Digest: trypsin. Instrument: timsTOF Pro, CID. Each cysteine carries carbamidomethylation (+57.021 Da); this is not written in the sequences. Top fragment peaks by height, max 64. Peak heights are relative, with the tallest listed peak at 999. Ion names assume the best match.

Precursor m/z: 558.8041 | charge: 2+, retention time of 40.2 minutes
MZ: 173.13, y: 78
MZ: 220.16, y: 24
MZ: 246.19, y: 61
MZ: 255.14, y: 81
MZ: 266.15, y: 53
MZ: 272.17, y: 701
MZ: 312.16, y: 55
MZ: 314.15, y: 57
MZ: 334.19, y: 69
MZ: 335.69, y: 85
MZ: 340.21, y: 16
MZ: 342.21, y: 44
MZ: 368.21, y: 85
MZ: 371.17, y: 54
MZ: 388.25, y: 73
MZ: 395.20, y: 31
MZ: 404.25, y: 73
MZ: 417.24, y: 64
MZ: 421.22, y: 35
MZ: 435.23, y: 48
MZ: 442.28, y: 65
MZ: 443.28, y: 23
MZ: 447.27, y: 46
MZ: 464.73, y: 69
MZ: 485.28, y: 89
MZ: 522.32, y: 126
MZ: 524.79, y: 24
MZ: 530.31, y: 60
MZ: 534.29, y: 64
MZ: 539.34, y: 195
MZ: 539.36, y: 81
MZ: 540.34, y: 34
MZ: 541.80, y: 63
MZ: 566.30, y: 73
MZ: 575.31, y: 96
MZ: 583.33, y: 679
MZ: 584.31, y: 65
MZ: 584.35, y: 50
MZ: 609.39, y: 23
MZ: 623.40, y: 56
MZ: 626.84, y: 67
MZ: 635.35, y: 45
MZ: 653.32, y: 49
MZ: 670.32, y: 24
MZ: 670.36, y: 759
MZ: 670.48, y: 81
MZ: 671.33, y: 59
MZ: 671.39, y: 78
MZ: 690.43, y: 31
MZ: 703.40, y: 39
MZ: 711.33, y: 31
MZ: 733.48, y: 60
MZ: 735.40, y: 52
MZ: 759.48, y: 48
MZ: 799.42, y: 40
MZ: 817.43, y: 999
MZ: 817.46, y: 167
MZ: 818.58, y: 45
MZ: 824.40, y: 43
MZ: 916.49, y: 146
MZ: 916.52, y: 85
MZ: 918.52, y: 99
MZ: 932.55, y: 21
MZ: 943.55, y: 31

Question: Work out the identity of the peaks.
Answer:
817.43  y7
670.36  y6
272.17  y2
583.33  y5
916.49  y8
335.69  y6²⁺
255.14  y2-NH3
173.13  a2
566.30  y5-NH3
534.29  b5
653.32  y6-NH3
447.27  b4
799.42  y7-H2O

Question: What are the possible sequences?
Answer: SLVFSPVDPR
P(correct): 0.99

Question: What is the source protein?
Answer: WD repeat-containing protein VIP3 (VIP3, Q9SZQ5), residues 205 to 214 (shared; other genes: 1).

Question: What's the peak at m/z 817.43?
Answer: m/z 817.43 is labelled y7, which refers to the last 7 residues (FSPVDPR), charge 1+.

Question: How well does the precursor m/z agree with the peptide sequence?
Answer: Using the theoretical m/z of 558.8060, one obtains an error of -3.5 ppm.

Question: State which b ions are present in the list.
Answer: b4 and b5.